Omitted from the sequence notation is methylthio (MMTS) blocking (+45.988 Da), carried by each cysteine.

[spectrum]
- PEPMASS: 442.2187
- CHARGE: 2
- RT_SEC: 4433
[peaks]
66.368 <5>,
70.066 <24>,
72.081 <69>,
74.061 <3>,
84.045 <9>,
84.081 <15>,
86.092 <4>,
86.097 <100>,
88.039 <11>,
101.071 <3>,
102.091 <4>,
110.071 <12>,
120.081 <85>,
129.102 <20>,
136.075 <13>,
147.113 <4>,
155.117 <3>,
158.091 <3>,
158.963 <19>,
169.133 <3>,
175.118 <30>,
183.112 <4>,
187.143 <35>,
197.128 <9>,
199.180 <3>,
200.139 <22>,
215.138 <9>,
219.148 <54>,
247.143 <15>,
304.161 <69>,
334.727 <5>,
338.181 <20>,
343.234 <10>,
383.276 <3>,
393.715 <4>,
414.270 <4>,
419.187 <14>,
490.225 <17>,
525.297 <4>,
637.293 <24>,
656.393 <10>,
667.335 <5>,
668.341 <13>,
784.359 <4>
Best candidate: VFFAN[Deamidated]ER
Confidence: 99%
Elemental formula: C41H58N10O12
Calculated monoisotopic mass: 882.4236 Da
Error: -0.8 ppm
Explained intensity: 50%
Backbone bonds with an ion: 6 of 6
Organism: Saccharomyces cerevisiae
Neutral mass: 882.423 Da
Order not shown by the fragments: none
Identified fragments: immonium V at 72.081; immonium E-H2O at 84.045; immonium F at 120.081; y1-NH3 at 158.091; y1 at 175.118; a2 at 219.148; b2 at 247.143; y2 at 304.161; y3 at 419.187; y4 at 490.225; y5 at 637.293; y6 at 784.359

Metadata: Sample from Saccharomyces cerevisiae. The sample: material: whole cell lysate, affinity pulldown eluate; medium: YPD; time: mid-exponential phase. The enzyme used for digestion was trypsin. These spectra were measured on Q Exactive.